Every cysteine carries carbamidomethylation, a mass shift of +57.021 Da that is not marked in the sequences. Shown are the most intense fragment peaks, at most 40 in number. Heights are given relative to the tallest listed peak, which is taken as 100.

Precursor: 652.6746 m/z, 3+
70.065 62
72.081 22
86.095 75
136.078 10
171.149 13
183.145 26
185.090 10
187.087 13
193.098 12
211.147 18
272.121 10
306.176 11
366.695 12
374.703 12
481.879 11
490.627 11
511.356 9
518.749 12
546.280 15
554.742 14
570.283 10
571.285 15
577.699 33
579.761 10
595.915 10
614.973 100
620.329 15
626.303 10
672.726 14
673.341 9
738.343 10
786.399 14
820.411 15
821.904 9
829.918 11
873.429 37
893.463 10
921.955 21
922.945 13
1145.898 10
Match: IPSSGYIVYGVAHQHTGGL - 90%
Modifications: none; Share of listed intensity explained: 52%; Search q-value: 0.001; Source protein: Stress up-regulated Nod 19 protein (L484_011611, W9RZ49); Peptide ends: one end was not made by the enzyme
Matched peaks:
820.41  y8
570.28  y11 2+
786.40  y15 2+
829.92  y16 2+
873.43  y17 2+
921.96  y18 2+
614.97  y18 3+
211.15  b2
70.07  immonium P
72.08  immonium V
86.10  immonium L/I
136.08  immonium Y

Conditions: Sampled organism(s): Morus alba. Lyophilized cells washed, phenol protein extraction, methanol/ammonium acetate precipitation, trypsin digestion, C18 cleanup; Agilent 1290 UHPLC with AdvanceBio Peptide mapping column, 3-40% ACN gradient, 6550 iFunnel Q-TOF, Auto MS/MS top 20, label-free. The peptides result from digestion with trypsin. Fragmentation was carried out by CID, with 6550 iFunnel Q-TOF LC/MS as the instrument.